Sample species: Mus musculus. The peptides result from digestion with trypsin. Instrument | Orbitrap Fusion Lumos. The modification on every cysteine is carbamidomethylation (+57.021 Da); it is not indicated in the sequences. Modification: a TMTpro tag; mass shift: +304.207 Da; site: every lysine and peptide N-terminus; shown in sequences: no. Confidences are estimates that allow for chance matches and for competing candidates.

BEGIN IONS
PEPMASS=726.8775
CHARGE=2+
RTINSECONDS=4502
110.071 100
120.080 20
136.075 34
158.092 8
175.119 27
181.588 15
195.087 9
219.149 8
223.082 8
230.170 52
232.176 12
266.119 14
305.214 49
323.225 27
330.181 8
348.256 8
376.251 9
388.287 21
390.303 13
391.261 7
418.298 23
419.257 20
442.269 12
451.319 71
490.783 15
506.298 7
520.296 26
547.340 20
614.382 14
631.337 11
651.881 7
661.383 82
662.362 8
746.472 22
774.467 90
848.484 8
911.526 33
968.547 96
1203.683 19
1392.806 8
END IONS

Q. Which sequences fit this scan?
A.
1. LENLHGAMYT | 0.98

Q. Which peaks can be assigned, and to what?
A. imm(H) 110.07, imm(Y) 136.08, internal HG 195.09, whole tag 305.21, a1 390.30, b1 418.30, b7++ 520.30, b2 547.34, b3 661.38, a4 746.47, b4 774.47, b5 911.53, b6 968.55

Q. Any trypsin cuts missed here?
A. It has none.

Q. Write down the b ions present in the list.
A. b1, b2, b3, b4, b5, b6 and b7.